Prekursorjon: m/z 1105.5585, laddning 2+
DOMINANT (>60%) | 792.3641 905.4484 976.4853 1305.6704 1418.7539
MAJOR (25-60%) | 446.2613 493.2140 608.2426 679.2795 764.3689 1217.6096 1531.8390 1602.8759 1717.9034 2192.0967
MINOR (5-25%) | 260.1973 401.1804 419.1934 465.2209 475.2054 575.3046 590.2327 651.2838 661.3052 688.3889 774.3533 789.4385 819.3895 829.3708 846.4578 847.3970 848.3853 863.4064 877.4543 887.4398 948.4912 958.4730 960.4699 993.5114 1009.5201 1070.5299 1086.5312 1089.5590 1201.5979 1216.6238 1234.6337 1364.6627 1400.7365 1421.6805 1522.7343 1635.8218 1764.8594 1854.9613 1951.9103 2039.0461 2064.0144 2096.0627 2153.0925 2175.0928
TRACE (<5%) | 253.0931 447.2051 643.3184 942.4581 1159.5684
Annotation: y2 +IK 260.1973, y4 +GE 446.2613, y5 +E 575.3046, y6 +L 688.3889, y7 +T 789.4385, y8 +G 846.4578, y9 +Y 1009.5201, y11 +QP 1234.6337, y12 +A 1305.6704, y13 +L 1418.7539, y14 +I 1531.8390, y15 +A 1602.8759, y16 +D 1717.9034, y17 +H 1854.9613, y19 +PS 2039.0461, y20 +G 2096.0627, y21 +G 2153.0925, b6 493.2140, b7 +D 608.2426, b8 +A 679.2795, b9 +I 792.3641, b10 +L 905.4484, b11 +A 976.4853, b13 +QP 1201.5979, b14 +Y 1364.6627, b15 +G 1421.6805, b16 +T 1522.7343, b17 +L 1635.8218, b18 +E 1764.8594, b21 +GEI 2064.0144, y11-H2O 1216.6238, y11-NH3 1217.6096, y13-H2O 1400.7365, b6-H2O 475.2054, b7-H2O 590.2327, b9-H2O 774.3533, b10-H2O 887.4398, b11-H2O 958.4730, b12-H2O 1086.5312, a6 465.2209, a8 651.2838, a9 764.3689, a10 877.4543, a11 948.4912, int HD 253.0931, int PYGT 419.1934
Potential peptides:
- GGGPSHDAILAQPYGTLEGEIK (firm, 99%)
Molecular formula: C97H152N26O33
Monoisotopic mass: 2209.1015 Da
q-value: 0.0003
Protein: Phosphoenolpyruvate carboxylase (ppc, A0ABY3Z4W4)
Position in protein: 624-645
Taxon: Streptomyces rimosus
Precursor neutral mass: 2209.102 Da

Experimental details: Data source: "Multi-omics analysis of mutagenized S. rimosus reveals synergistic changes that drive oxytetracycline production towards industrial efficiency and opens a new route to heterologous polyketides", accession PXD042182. Species of origin: Streptomyces rimosus subsp. rimosus. Recorded for this sample: material: cells. Protease: trypsin. Mass spectrometer: Q Exactive HF. Fragment m/z values are singly charged equivalents where a charge could be assigned, and as recorded otherwise.